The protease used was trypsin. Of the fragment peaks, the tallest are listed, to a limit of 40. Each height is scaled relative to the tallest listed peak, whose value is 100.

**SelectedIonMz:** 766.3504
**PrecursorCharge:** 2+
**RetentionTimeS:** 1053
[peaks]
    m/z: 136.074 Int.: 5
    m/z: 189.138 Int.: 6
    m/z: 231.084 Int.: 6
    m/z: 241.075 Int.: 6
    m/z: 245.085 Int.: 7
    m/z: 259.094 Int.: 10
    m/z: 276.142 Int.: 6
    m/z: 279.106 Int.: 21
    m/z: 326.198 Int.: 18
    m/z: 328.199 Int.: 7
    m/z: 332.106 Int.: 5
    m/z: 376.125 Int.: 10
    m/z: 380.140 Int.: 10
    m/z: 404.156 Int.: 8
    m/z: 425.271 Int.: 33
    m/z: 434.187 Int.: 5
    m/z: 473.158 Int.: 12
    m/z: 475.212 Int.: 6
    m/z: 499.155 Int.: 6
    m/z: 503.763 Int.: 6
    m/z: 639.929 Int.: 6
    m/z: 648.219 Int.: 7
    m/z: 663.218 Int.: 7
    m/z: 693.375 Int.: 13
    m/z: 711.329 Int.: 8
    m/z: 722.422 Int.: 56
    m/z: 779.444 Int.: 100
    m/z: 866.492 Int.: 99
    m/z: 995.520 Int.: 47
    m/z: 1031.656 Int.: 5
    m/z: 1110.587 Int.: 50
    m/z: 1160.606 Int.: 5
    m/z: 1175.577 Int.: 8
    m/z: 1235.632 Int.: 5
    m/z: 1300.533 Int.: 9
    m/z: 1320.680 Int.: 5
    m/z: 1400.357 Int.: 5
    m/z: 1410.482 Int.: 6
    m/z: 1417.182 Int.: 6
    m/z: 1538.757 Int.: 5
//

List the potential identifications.
EEYDESGPSIVHR(me)
Probability correct: 0.90

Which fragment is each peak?
  136.074 imm. Y
  189.138 y1
  241.075 b2-H2O
  259.094 b2
  326.198 y2
  332.106 int DES
  404.156 b3-H2O
  425.271 y3
  648.219 b5-H2O
  722.422 y6
  779.444 y7
  866.492 y8
  995.520 y9
  1110.587 y10

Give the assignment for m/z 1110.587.
Ion: y10. m/z: 1110.587. Corresponds to the last 10 residues (DESGPSIVHR), charge 1+.

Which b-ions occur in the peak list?
b2.